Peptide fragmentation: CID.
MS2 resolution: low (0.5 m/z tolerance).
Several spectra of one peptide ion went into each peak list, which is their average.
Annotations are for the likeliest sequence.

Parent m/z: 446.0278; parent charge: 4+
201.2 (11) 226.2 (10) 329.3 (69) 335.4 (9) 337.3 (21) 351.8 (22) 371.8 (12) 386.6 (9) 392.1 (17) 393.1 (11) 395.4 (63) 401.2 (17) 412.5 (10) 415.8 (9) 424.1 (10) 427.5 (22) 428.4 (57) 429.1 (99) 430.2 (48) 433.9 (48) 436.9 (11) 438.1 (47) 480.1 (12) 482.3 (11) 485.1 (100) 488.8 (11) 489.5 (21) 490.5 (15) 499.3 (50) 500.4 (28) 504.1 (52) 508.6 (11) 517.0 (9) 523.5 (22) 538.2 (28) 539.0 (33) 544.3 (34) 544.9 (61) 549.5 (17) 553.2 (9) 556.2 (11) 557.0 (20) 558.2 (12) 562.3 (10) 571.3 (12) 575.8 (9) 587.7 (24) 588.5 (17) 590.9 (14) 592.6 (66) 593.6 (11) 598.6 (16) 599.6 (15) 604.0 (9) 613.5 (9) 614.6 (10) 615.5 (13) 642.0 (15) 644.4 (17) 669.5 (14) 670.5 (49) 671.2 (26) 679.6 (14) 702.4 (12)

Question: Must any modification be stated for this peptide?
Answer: Yes, the peptide has an iTRAQ 8-plex tag on the N-terminus and an iTRAQ 8-plex tag on K2.

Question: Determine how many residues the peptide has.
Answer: 11 amino acid residues.

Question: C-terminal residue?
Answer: That is arginine (R).

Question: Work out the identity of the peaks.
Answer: y3 = 329.3 | y5 = 499.3 | y7 = 669.5 | y7^2 = 335.4 | b4^2 = 557.0 | b5^2 = 592.6 | b6^2 = 642.0 | b7^2 = 670.5

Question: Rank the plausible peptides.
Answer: (+304.21)-DK(+304.21)FIAVGLGPR, probability 0.99